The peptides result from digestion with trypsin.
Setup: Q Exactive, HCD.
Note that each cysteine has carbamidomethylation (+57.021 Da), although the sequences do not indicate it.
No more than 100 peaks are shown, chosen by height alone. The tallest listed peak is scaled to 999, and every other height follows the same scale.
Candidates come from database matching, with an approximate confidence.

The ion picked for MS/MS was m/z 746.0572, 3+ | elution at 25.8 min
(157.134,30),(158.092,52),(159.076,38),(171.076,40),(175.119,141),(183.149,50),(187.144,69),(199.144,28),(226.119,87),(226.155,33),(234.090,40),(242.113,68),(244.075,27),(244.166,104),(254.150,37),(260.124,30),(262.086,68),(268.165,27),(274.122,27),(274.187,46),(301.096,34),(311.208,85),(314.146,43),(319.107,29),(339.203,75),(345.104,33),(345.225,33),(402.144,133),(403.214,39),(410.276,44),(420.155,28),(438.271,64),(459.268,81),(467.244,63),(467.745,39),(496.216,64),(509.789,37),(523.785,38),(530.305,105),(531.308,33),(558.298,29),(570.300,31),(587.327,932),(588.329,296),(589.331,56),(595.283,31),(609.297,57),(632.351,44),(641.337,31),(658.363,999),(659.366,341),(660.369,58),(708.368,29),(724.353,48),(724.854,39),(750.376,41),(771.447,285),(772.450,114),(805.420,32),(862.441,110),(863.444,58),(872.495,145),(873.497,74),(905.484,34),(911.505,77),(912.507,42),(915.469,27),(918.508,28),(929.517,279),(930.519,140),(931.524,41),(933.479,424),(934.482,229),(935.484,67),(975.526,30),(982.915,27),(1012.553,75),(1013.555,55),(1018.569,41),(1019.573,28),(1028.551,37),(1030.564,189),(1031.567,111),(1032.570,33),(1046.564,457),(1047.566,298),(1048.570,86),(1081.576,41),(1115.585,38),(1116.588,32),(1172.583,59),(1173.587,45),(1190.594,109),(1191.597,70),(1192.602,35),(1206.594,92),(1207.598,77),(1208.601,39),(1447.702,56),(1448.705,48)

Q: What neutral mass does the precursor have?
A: Result 2235.150 Da; calc: (m/z − 1.00728) × 3.

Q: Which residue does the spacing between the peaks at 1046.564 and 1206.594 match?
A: The match is cysteine (C) with carbamidomethylation: gap 160.030, residue mass 160.031.

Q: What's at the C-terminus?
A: Arginine (R).

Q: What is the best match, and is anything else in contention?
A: AGPLVGHTEAICTGTLAGANAVR
Estimated probability: 0.99
Close rivals: none found

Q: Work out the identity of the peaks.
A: y7 (658.363), y6 (587.327), b11 (1046.564), b10 (933.479), y7 13C (659.366), b11 13C (1047.566), y6 13C (588.329), y8 (771.447), y10 (929.517), b10 13C (934.482), y11 (1030.564), y9 (872.495), y1 (175.119), y10 13C (930.519), y8 13C (772.450), y11 13C (1031.567), b9 (862.441), y12 (1190.594), y5 (530.305), b12 (1206.594), b3 (226.119), b11 13C2 (1048.570), a4 (311.208), y4 (459.268), y10-H2O (911.505), b12 13C (1207.598), b4 (339.203), y11-H2O (1012.553), y9 13C (873.497), y12 13C (1191.597), internal TGT-H2O (242.113), internal CT (262.086), b10 13C2 (935.484), b5 (438.271), b10²⁺ (467.244), y12-H2O (1172.583), b9 13C (863.444), y7 13C2 (660.369), b15-H2O (1447.702), y6 13C2 (589.331), y11-H2O 13C (1013.555), y1-NH3 (158.092), b15-H2O²⁺ (724.353), b15-H2O 13C (1448.705), y2 (274.187), y12-H2O 13C (1173.587), a5 (410.276), b7 (632.351), internal AGAN (314.146), y10-H2O 13C (912.507), y10 13C2 (931.524), a11 (1018.569), internal CT-CO (234.090), b15-H2O²⁺ 13C (724.854), b12 13C2 (1208.601), b10²⁺ 13C (467.745), internal TG (159.076), b11²⁺ (523.785), b11-H2O (1028.551), y12 13C2 (1192.602), internal CTG-H2O (301.096), a10 (905.484), y5 13C (531.308), y11 13C2 (1032.570), y3 (345.225), y6-NH3 (570.300), y7-NH3 (641.337), internal TGT (260.124), internal CTG (319.107), a11 13C (1019.573), internal CTGT (420.155), internal GPL (268.165), b10-H2O (915.469), internal IC (274.122), internal CT-H2O (244.075)

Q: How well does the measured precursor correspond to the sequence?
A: Calc. m/z 746.0549, error +3.0 ppm.

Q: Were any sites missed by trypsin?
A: No.

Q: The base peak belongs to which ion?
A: m/z 658.363 = y7; the last 7 residues (AGANAVR), charge 1+.